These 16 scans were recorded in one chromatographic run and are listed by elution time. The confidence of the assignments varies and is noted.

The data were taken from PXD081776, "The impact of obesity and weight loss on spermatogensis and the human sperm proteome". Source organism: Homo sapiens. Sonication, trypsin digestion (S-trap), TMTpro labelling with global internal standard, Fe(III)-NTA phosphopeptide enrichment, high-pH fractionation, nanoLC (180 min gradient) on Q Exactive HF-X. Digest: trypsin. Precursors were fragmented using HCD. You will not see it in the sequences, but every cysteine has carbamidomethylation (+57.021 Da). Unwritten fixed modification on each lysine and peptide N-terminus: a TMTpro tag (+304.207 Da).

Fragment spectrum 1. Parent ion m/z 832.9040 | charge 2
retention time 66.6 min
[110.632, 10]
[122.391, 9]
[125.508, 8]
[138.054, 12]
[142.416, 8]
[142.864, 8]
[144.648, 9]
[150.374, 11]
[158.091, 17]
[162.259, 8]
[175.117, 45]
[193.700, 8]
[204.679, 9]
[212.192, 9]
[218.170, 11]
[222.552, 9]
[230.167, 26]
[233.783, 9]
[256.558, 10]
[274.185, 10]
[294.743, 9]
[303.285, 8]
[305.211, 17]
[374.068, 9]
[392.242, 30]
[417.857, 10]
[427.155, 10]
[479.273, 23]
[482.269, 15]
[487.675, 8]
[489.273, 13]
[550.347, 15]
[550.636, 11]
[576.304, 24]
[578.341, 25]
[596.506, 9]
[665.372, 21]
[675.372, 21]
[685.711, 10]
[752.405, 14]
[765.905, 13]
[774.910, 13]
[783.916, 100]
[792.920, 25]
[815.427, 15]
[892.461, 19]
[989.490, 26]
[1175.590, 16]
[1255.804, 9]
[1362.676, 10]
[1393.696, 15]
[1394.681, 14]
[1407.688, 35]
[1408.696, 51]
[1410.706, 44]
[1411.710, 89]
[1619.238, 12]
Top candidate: SSVSSAS[Phospho]VSSQVR
Est. probability: 0.98
Elemental formula: C58[13C]7H115N18[15N]2O28P
Matched intensity: 43%
Bonds covered: 10 of 12
Protein match: Sperm acrosome developmental regulator (SPACDR, Q8IZ16)
Fragment annotation:
- 158.09: y(1)-NH3
- 175.12: y(1)
- 274.19: y(2)
- 305.21: cleaved tag
- 392.24: b(1)
- 479.27: b(2)
- 489.27: y(4)
- 550.35: a(3)
- 576.30: y(5)
- 578.34: b(3)
- 665.37: b(4)
- 675.37: y(6)
- 752.41: b(5)
- 783.92: p-H3PO4^2
- 815.43: y(8)-H3PO4
- 892.46: b(7)-H3PO4
- 989.49: y(10)-H3PO4
- 1175.59: y(12)-H3PO4

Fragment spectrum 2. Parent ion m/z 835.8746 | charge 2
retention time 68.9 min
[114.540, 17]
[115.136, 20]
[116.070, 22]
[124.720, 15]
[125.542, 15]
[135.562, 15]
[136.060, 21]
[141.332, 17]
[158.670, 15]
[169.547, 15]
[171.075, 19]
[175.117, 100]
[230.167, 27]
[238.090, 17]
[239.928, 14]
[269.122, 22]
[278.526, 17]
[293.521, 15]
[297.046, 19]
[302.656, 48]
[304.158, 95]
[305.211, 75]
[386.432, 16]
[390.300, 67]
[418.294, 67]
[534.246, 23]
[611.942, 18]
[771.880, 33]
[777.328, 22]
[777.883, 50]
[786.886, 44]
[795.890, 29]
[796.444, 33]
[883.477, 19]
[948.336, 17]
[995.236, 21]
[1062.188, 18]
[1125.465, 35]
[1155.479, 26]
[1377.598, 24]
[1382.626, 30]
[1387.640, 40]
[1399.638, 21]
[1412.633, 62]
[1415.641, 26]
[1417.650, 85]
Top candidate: ISYQSSS[Phospho]TEER
Est. probability: 0.75
Runners-up: ISYQSS[Phospho]STEER (0.20)
Positional isomers that this scan does not fully resolve.
Fragment annotation, taking the likeliest candidate:
- 175.12: y(1)
- 304.16: y(2)
- 305.21: cleaved tag
- 390.30: a(1)
- 418.29: b(1)
- 534.25: y(4)
- 777.33: y(7)-H3PO4
- 786.89: p-H3PO4^2
- 796.44: b(4)
- 883.48: b(5)
- 1155.48: y(10)-H3PO4

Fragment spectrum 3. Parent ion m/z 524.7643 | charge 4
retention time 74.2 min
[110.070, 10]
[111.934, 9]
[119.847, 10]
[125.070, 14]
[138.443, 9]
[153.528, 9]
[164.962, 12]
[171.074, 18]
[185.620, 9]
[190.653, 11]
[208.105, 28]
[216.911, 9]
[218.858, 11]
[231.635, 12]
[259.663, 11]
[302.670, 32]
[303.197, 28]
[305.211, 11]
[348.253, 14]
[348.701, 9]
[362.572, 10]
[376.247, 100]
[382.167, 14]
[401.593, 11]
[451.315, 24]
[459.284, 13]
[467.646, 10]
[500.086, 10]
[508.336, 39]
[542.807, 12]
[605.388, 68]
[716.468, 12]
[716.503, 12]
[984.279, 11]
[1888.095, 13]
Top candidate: AM[Oxidation]STTSISS[Phospho]PQPGK
Est. probability: 0.30
Runners-up: AM[Oxidation]S[Phospho]TTSISSPQPGK (0.15); AM[Oxidation]STTS[Phospho]ISSPQPGK (0.15); AM[Oxidation]STT[Phospho]SISSPQPGK (0.10)
Positional isomers that this scan does not fully resolve.
Fragment annotation, taking the likeliest candidate:
- 303.20: y(3)^2
- 305.21: cleaved tag
- 348.25: a(1)
- 376.25: b(1)
- 451.32: y(1)
- 459.28: b(2)-CH4SO
- 508.34: y(2)
- 605.39: y(3)

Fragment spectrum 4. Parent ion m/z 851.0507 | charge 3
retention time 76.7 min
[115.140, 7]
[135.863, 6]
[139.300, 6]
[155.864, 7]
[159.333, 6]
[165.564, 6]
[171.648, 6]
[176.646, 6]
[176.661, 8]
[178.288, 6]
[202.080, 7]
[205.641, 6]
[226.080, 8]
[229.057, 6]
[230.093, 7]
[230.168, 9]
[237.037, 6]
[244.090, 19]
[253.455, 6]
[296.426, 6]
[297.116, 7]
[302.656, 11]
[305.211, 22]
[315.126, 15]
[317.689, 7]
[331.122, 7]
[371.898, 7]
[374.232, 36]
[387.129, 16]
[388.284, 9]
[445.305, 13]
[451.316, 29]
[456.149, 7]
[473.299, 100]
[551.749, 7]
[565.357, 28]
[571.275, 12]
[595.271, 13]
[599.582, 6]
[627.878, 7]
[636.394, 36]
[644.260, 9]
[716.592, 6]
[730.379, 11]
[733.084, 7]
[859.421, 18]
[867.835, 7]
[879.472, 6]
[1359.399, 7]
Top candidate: S[Phospho]VPCESNEANEANEANK
Est. probability: 0.90
Elemental formula: C88[13C]14H166N25[15N]4O42PS
Matched intensity: 51%
Bonds covered: 5 of 16
Protein match: Sperm protein associated with the nucleus on the X chromosome B1 (SPANXB1, Q9NS25)
Fragment annotation:
- 297.12: internal NEA-H2O
- 305.21: cleaved tag
- 315.13: internal NEA
- 331.12: internal ESN
- 387.13: internal PCE
- 451.32: y(1)
- 473.30: b(2)-H3PO4
- 565.36: y(2)
- 571.28: b(2)
- 636.39: y(3)
- 730.38: b(4)-H3PO4
- 859.42: b(5)-H3PO4
- 879.47: y(5)

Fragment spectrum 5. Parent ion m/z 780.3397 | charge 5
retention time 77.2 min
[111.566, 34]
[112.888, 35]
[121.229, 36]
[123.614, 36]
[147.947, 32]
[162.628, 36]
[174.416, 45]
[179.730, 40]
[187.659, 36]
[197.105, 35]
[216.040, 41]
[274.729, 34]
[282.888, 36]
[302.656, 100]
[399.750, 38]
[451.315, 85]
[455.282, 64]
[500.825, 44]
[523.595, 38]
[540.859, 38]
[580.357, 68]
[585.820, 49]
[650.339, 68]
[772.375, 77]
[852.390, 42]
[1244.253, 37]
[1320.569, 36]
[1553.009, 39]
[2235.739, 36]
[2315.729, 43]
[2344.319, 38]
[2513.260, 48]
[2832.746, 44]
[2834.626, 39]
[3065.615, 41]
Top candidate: GKDTCEEDCPGSTM[Oxidation]GYM[Oxidation]AQSTQY[Phospho]EK
Est. probability: 0.50
Runners-up: GKDTCEEDCPGSTM[Oxidation]GY[Phospho]M[Oxidation]AQSTQYEK (0.20); GKDTCEEDCPGSTM[Oxidation]GYM[Oxidation]AQS[Phospho]TQYEK (0.05)
Positional isomers that this scan does not fully resolve.
Fragment annotation, taking the likeliest candidate:
- 216.04: immonium Y(ph)
- 451.32: y(1)
- 455.28: b(3)^2
- 580.36: y(2)
- 585.82: b(5)^2
- 650.34: b(6)^2
- 772.38: b(8)^2
- 852.39: b(9)^2

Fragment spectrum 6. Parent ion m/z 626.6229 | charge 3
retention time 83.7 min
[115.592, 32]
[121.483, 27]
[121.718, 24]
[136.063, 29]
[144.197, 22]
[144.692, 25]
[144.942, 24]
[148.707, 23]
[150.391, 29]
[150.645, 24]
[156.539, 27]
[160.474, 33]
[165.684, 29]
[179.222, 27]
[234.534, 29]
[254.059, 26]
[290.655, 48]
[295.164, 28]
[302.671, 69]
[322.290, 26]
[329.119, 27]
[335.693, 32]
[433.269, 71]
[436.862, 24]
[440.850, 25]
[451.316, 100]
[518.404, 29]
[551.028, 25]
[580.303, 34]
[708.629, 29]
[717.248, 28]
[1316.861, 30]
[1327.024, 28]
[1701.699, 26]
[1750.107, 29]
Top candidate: GAM[Oxidation]AT[Phospho]GS[Phospho]GSNLK
Est. probability: 0.35
Runners-up: GAM[Oxidation]AT[Phospho]GSGS[Phospho]NLK (0.30); GAM[Oxidation]ATGS[Phospho]GS[Phospho]NLK (0.20)
Positional isomers that this scan does not fully resolve.
Protein match: Protein FAM209B (FAM209B, Q5JX69)
Fragment annotation, taking the likeliest candidate:
- 433.27: b(2)
- 451.32: y(1)
- 580.30: b(3)

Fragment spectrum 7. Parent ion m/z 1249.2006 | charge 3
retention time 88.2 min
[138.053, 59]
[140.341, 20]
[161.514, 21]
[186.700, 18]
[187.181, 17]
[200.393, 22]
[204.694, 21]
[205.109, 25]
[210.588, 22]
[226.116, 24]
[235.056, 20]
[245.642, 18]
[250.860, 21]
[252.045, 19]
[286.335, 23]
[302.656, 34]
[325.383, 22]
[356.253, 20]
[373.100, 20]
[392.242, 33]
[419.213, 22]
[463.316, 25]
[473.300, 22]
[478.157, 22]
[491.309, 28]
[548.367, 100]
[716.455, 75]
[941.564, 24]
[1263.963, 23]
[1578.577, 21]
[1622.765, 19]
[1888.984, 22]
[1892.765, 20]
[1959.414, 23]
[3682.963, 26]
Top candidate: SVPCDS[Phospho]NEANEM[Oxidation]M[Oxidation]PETSSGYSDPQPAPK
Est. probability: 0.20
Runners-up: SVPCDSNEANEM[Oxidation]M[Oxidation]PETSSGYS[Phospho]DPQPAPK (0.10); SVPCDSNEANEM[Oxidation]M[Oxidation]PETS[Phospho]SGYSDPQPAPK (0.05); SVPCDSNEANEM[Oxidation]M[Oxidation]PETSS[Phospho]GYSDPQPAPK (0.05)
Positional isomers that this scan does not fully resolve.
Fragment annotation, taking the likeliest candidate:
- 392.24: b(1)
- 463.32: a(2)
- 473.30: b(2)-H2O
- 491.31: b(2)
- 548.37: y(2)
- 716.46: y(4)
- 941.56: y(6)

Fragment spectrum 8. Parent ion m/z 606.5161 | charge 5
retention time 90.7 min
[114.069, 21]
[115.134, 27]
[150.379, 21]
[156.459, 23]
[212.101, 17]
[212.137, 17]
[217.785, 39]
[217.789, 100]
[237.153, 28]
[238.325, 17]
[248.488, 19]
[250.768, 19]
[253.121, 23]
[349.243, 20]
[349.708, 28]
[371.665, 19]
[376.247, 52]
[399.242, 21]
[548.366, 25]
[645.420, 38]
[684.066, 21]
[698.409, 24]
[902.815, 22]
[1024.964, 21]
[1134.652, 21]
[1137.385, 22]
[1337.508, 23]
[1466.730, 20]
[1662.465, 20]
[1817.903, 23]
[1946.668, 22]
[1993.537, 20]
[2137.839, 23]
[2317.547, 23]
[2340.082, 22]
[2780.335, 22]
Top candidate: APPQVAVAAGT[Phospho]PNTSGSIHENPPK
Est. probability: 0.30
Runners-up: APPQVAVAAGTPNTSGS[Phospho]IHENPPK (0.10); APPQVAVAAGTPNTS[Phospho]GSIHENPPK (0.10); APPQVAVAAGTPNT[Phospho]SGSIHENPPK (0.05)
Positional isomers that this scan does not fully resolve.
Fragment annotation, taking the likeliest candidate:
- 376.25: b(1)
- 548.37: y(2)
- 645.42: y(3)
- 698.41: b(4)

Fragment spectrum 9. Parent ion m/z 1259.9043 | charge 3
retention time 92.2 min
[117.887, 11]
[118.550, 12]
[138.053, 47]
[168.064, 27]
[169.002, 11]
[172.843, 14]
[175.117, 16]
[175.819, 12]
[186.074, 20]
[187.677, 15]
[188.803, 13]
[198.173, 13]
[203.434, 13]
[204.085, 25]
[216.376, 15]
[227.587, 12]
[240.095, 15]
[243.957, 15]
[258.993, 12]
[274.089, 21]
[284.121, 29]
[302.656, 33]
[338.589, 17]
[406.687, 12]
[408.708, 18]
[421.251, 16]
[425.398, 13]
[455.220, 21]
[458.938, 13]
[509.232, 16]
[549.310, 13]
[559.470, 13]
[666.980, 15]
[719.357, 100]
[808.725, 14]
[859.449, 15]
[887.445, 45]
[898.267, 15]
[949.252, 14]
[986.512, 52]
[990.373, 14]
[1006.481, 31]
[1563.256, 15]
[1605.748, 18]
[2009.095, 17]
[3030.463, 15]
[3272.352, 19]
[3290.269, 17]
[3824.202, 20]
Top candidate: GGQGDPAVPTQQPADPSTPEQQNS[Phospho]PSGSEQFVR
Est. probability: 0.65
Runners-up: GGQGDPAVPTQQPADPST[Phospho]PEQQNSPSGSEQFVR (0.10); GGQGDPAVPTQQPADPS[Phospho]TPEQQNSPSGSEQFVR (0.05); GGQGDPAVPT[Phospho]QQPADPSTPEQQNSPSGSEQFVR (0.05)
Positional isomers that this scan does not fully resolve.
Protein match: Zinc finger protein 185 (ZNF185, O15231)
Fragment annotation, taking the likeliest candidate:
- 175.12: y(1)
- 284.12: internal DPA
- 421.25: y(3)
- 455.22: y(8)^2
- 549.31: y(4)
- 719.36: b(5)
- 859.45: a(7)
- 887.45: b(7)
- 986.51: b(8)
- 1006.48: y(9)

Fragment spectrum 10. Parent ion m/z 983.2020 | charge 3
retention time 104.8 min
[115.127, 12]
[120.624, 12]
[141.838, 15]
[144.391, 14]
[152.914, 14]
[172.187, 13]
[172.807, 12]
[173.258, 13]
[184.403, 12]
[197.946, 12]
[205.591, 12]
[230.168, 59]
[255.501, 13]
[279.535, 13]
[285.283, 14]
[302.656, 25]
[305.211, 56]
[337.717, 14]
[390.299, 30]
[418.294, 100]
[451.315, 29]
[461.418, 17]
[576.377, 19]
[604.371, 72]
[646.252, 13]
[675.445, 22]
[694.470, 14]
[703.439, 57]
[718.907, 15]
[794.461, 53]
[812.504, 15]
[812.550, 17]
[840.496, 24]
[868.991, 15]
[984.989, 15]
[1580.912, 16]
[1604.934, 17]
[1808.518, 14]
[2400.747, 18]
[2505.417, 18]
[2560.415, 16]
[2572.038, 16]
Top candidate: LWVHGLS[Phospho]KEQTSVSGAQK
Est. probability: 0.35
Runners-up: LWVHGLSKEQTS[Phospho]VSGAQK (0.30); LWVHGLSKEQT[Phospho]SVSGAQK (0.25)
Positional isomers that this scan does not fully resolve.
Protein match: Semenogelin-1 (SEMG1, P04279)
Fragment annotation, taking the likeliest candidate:
- 305.21: cleaved tag
- 390.30: a(1)
- 418.29: b(1)
- 451.32: y(1)
- 576.38: a(2)
- 604.37: b(2)
- 675.45: a(3)
- 703.44: b(3)
- 794.46: y(5)
- 812.50: a(4)
- 840.50: b(4)

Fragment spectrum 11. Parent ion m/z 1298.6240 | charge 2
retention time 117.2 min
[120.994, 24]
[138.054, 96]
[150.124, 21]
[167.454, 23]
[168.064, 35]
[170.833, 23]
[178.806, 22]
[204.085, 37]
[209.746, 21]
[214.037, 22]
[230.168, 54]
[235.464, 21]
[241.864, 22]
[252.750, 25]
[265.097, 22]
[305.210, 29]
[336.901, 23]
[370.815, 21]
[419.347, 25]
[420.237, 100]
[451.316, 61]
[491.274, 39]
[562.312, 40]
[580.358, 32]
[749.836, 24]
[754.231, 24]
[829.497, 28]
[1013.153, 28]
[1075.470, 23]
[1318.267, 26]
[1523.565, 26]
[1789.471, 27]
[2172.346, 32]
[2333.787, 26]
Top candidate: DAASSSSEGNLNLGS[Phospho]LEEK
Est. probability: 0.25
Runners-up: DAASS[Phospho]SSEGNLNLGSLEEK (0.25); DAASSS[Phospho]SEGNLNLGSLEEK (0.20); DAASSSS[Phospho]EGNLNLGSLEEK (0.10)
Positional isomers that this scan does not fully resolve.
Fragment annotation, taking the likeliest candidate:
- 305.21: cleaved tag
- 420.24: b(1)
- 451.32: y(1)
- 491.27: b(2)
- 562.31: b(3)
- 580.36: y(2)

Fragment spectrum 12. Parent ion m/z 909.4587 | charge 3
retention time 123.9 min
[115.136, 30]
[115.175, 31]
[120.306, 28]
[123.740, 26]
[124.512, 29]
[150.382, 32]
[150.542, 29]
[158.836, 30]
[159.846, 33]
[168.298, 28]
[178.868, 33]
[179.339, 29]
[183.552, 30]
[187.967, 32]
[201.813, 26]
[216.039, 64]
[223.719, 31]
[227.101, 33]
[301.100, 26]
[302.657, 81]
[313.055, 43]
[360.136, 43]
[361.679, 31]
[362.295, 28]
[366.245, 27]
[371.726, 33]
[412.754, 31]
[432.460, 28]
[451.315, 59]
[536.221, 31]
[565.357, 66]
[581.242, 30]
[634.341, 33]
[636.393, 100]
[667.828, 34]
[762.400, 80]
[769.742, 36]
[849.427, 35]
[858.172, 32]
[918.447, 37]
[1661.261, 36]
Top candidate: QGGSQSSY[Phospho]VLQTEELVANK
Est. probability: 0.55
Runners-up: QGGSQSS[Phospho]YVLQTEELVANK (0.25); QGGSQSSYVLQT[Phospho]EELVANK (0.05)
Positional isomers that this scan does not fully resolve.
Protein match: Semenogelin-1 (SEMG1, P04279)
Fragment annotation, taking the likeliest candidate:
- 216.04: immonium Y(ph)
- 360.14: internal TEE
- 451.32: y(1)
- 565.36: y(2)
- 634.34: b(4)
- 636.39: y(3)
- 762.40: b(5)
- 849.43: b(6)
- 918.45: b(7)-H2O

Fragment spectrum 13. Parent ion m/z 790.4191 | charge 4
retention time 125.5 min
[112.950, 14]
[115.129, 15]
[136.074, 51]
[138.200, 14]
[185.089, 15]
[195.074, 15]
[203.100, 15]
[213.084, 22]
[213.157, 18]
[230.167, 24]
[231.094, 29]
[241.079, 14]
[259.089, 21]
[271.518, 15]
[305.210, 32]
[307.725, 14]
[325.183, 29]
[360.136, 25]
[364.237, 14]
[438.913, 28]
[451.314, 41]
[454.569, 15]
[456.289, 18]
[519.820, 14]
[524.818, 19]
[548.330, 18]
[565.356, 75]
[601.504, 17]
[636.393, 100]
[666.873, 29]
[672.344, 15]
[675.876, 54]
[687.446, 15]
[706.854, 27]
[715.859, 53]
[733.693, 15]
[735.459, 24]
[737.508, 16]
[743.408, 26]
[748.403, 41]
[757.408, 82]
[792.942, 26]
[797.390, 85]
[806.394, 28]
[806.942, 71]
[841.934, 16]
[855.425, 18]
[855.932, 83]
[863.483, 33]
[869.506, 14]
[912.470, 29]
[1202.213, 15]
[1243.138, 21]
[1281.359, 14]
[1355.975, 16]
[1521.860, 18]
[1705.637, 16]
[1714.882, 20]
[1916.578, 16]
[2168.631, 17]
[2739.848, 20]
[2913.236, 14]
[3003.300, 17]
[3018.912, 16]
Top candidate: KQGGS[Phospho]QSSYVLQTEELVANK
Est. probability: 0.90
Runners-up: KQGGSQS[Phospho]SYVLQTEELVANK (0.05)
Positional isomers that this scan does not fully resolve.
Elemental formula: C116[13C]21H228N29[15N]6O46P
Matched intensity: 60%
Bonds covered: 8 of 19
Protein match: Semenogelin-1 (SEMG1, P04279)
Fragment annotation, taking the likeliest candidate:
- 136.07: immonium Y
- 203.10: internal TE-CO
- 213.08: internal TE-H2O
- 213.16: internal VL
- 231.09: internal TE
- 241.08: internal EE-H2O
- 259.09: internal EE
- 305.21: cleaved tag
- 360.14: internal TEE
- 451.31: y(1)
- 524.82: b(5)-H3PO4^2
- 548.33: y(2)-NH3
- 565.36: y(2)
- 636.39: y(3)
- 672.34: b(7)-H2O^2
- 675.88: b(8)-H3PO4^2
- 715.86: b(8)-H2O^2
- 735.46: y(4)
- 737.51: b(1)
- 757.41: b(9)-H3PO4^2
- 797.39: b(9)-H2O^2
- 806.39: b(9)^2
- 806.94: b(10)-H3PO4^2
- 855.93: b(10)^2
- 863.48: b(11)-H3PO4^2
- 912.47: b(11)^2

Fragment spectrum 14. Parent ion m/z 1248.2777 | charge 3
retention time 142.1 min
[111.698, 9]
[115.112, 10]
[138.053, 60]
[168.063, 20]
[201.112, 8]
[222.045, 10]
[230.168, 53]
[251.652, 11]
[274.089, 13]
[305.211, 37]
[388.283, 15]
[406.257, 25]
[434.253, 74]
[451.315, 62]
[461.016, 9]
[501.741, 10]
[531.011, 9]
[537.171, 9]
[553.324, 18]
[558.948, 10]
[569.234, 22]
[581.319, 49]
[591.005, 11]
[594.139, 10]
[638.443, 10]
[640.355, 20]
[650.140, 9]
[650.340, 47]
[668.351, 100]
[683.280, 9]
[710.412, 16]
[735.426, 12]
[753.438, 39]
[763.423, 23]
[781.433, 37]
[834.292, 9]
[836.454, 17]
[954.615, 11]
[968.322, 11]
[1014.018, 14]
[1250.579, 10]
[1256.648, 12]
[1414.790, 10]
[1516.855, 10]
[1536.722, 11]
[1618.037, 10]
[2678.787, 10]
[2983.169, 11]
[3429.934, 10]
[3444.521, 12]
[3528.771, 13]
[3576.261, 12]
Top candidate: EFSLPPCVDEKDVTYSYGLGS[Phospho]CVK
Est. probability: 0.90
Elemental formula: C145[13C]21H260N31[15N]6O53PS2
Matched intensity: 57%
Bonds covered: 6 of 23
Protein match: Outer dense fiber protein 1 (ODF1, Q14990)
Fragment annotation:
- 305.21: cleaved tag
- 406.26: a(1)
- 434.25: b(1)
- 451.32: y(1)
- 553.32: a(2)
- 569.23: internal PPCVD
- 581.32: b(2)
- 640.36: a(3)
- 650.34: b(3)-H2O
- 668.35: b(3)
- 710.41: y(3)
- 753.44: a(4)
- 763.42: b(4)-H2O
- 781.43: b(4)
- 836.45: y(5)-H3PO4
- 1250.58: y(8)-NH3
- 1256.65: y(9)-H3PO4

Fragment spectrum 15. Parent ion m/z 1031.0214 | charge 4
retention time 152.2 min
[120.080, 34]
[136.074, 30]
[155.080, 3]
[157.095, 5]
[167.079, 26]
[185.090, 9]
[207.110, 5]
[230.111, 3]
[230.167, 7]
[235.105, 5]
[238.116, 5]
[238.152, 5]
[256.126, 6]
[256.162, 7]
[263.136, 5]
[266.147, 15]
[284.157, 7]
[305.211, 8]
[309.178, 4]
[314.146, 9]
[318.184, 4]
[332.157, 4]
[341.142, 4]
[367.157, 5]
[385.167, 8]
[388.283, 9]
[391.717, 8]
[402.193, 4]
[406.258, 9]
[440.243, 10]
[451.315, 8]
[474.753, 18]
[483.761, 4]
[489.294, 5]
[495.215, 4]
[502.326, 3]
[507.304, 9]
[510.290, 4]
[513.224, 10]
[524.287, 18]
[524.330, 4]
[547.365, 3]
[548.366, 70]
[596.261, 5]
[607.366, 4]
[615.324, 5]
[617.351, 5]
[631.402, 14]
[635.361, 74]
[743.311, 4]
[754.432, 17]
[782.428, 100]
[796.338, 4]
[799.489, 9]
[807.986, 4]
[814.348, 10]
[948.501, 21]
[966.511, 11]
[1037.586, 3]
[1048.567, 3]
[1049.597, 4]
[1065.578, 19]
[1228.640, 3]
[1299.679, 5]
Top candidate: TTQFPSVYAVPGTEQTEAVGGLS[Phospho]SKPAT[Phospho]PK
Est. probability: 0.30
Runners-up: TTQFPSVYAVPGTEQTEAVGGLSS[Phospho]KPAT[Phospho]PK (0.20); TTQFPSVYAVPGTEQT[Phospho]EAVGGLSSKPAT[Phospho]PK (0.20); TTQFPSVYAVPGT[Phospho]EQTEAVGGLSSKPAT[Phospho]PK (0.20)
Positional isomers that this scan does not fully resolve.
Protein match: Calcium-binding tyrosine phosphorylation-regulated protein (CABYR, O75952)
Fragment annotation, taking the likeliest candidate:
- 120.08: immonium F
- 136.07: immonium Y
- 155.08: internal PG
- 157.10: internal VG
- 167.08: internal PS-H2O
- 185.09: internal PS
- 207.11: internal YA-CO
- 230.11: internal TQ
- 235.11: internal YA
- 238.12: internal PGT-H2O
- 256.13: internal PGT
- 263.14: internal VY
- 266.15: internal PSV-H2O
- 284.16: internal PSV
- 305.21: cleaved tag
- 314.15: internal FPS-H2O
- 332.16: internal FPS
- 385.17: internal PGTE
- 406.26: b(1)
- 451.32: y(1)
- 489.29: b(2)-H2O
- 507.30: b(2)
- 513.22: internal PGTEQ
- 548.37: y(2)
- 607.37: a(3)
- 617.35: b(3)-H2O
- 631.40: y(3)-H3PO4
- 635.36: b(3)
- 754.43: a(4)
- 782.43: b(4)
- 799.49: y(5)-H3PO4
- 948.50: b(6)-H2O
- 966.51: b(6)
- 1037.59: a(7)
- 1065.58: b(7)
- 1228.64: b(8)
- 1299.68: b(9)

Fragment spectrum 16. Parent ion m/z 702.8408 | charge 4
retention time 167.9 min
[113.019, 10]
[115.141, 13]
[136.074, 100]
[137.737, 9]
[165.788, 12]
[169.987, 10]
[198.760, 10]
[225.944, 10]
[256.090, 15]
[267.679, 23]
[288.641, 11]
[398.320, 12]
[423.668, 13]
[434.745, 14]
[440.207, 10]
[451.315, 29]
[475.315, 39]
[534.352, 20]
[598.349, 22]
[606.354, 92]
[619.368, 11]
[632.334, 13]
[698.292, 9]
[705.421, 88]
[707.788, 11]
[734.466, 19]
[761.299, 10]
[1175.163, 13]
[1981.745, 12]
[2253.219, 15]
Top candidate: GLMVYANQVASDM[Oxidation]MVS[Phospho]LM[Oxidation]K
Est. probability: 0.40
Runners-up: GLMVYANQVAS[Phospho]DMM[Oxidation]VSLM[Oxidation]K (0.25); GLMVYANQVAS[Phospho]DM[Oxidation]MVSLM[Oxidation]K (0.20)
Positional isomers that this scan does not fully resolve.
Protein match: A-kinase anchor protein 4 (AKAP4, Q5JQC9)
Fragment annotation, taking the likeliest candidate:
- 136.07: immonium Y
- 451.32: y(1)
- 475.32: b(2)
- 534.35: y(2)-CH4SO
- 598.35: y(2)
- 606.35: b(3)
- 705.42: b(4)